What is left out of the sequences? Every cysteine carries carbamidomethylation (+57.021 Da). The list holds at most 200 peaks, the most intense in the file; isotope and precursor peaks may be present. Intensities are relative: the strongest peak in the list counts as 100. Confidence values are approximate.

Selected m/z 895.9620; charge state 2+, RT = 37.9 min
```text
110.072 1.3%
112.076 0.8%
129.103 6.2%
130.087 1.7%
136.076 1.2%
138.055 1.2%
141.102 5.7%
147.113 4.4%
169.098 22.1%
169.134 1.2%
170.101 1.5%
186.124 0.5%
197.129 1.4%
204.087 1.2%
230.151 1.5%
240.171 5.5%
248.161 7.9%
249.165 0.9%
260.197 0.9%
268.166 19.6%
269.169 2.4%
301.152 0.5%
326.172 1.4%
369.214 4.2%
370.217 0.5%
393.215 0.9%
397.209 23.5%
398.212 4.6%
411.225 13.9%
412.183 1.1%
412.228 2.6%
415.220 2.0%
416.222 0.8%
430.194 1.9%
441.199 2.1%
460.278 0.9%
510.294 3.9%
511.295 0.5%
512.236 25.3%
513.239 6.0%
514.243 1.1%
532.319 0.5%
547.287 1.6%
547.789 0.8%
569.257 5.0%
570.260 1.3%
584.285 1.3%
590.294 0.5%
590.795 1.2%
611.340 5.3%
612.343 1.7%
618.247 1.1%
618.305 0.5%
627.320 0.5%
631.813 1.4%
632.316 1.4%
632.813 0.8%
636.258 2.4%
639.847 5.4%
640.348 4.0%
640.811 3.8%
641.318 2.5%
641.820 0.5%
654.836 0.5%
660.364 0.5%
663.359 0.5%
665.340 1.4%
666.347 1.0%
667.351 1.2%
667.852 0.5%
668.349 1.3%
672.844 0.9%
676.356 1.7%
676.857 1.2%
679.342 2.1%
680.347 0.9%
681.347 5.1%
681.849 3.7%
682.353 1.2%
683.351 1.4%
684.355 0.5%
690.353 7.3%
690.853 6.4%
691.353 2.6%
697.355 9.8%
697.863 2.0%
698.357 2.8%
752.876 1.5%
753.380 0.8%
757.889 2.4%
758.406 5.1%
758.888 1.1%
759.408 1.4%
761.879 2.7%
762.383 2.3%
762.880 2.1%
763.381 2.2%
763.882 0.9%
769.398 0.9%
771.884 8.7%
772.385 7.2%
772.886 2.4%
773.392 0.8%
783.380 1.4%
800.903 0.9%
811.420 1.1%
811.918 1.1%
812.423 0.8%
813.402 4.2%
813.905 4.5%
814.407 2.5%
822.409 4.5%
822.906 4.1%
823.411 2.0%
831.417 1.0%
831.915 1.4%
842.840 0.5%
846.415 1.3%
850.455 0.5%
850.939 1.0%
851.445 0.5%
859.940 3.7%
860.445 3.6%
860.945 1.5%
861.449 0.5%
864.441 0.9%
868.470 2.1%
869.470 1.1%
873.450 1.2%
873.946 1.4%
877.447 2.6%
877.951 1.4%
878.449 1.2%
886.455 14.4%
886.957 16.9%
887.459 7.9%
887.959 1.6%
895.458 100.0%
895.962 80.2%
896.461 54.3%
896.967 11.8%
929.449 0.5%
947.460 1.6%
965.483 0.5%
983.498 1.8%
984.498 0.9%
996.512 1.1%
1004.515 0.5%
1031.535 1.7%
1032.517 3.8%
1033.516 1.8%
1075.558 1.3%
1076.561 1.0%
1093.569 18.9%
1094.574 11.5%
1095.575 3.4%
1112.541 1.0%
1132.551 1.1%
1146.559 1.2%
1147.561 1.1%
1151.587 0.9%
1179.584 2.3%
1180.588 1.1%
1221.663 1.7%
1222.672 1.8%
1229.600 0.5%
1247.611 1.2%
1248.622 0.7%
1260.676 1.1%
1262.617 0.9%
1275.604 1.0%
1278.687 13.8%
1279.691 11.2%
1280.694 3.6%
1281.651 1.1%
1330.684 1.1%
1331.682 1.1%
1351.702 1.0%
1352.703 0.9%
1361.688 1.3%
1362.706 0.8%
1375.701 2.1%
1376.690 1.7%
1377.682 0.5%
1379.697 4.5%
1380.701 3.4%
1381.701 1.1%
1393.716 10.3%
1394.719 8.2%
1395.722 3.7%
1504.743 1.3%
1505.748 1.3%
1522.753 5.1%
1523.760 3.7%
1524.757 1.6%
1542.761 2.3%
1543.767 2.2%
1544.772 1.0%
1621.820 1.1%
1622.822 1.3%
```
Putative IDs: {"[+42.0106]-AGVENGKPTHFTVYTK": "99%"}
Precursor mass error: +5.3 ppm; Bond coverage: 10 of 15; Source protein: Filamin-B (FLNB, O75369); Protein positions: 858-873; Taxon: Homo sapiens; Order taken from the database: A1-N5, T9-H10
Peak assignments:
prec++ 895.96
prec++ isotope 896.46
y9 1093.57
y3 411.23
y11 1278.69
prec++ 2nd isotope 896.97
y9 isotope 1094.57
y11 isotope 1279.69
y2 248.16
y1-H2O 129.10
y11++ 639.85
y5 611.34
y6 758.41
y1 147.11
y11++ isotope 640.35
y4 510.29
y11 2nd isotope 1280.69
y9 2nd isotope 1095.58
y3 isotope 412.23
y12-NH3 1375.70
y10 isotope 1222.67
y5 isotope 612.34
y1-NH3 130.09
y10 1221.66
y9++ 547.29
y13-NH3++ 752.88
y2-H2O 230.15
int PTHFTV 683.35
y6 isotope 759.41
y13-NH3 1504.74
int PTHFT 584.29
y9-H2O 1075.56
H immonium 110.07
y13-NH3 isotope 1505.75
b11++ 590.80
Y immonium 136.08
y11-H2O 1260.68
y8 996.51
y9-H2O isotope 1076.56
y2 isotope 249.17
y3-H2O 393.22
y13-NH3++ isotope 753.38
y9++ isotope 547.79
y4 isotope 511.30
int PTHFTV isotope 684.36

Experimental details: Taxon: Homo sapiens. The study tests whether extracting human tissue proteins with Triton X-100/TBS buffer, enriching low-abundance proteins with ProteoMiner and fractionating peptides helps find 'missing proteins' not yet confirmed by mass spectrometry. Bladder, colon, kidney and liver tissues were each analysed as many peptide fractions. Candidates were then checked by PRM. Experimental condition: material: bladder tissue; method: LC-MS/MS, Q Exactive HF. Protease used: trypsin. Fragmentation method: HCD.